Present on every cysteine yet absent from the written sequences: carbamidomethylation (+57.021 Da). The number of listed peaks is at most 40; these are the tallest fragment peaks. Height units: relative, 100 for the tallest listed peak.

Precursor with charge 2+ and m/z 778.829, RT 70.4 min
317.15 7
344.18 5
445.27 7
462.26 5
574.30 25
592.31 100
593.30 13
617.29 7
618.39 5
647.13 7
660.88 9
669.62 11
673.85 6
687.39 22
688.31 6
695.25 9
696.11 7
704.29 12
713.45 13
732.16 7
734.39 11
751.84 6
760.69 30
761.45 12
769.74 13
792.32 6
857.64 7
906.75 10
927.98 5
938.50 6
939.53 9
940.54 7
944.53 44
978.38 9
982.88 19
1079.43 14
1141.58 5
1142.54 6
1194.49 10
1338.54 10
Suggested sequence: FDEDERWTDGSSL
Match confidence: high, 99%
Calculated mass: 1555.6427 Da
Matched intensity: 19%
Backbone bonds with an ion: 6 of 12
Peptide ends: one end was not made by the enzyme
Order taken from the database: F1-R6, G10-S11
Assigned peaks:
574.30: y10-H2O^2
713.45: b12^2
769.74: p-H2O^2
792.32: b6
978.38: b7
1079.43: b8
1194.49: b9
1338.54: b11

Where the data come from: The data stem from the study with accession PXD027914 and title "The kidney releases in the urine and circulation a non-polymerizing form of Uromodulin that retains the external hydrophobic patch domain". The sample analysed here came from Homo sapiens. Sample conditions: method: Orbitrap Fusion Lumos, chymotrypsin digest, CID. Proteolytic enzyme: chymotrypsin. For these spectra the fragmentation method was CID. Fragment tolerance: 0.5 m/z.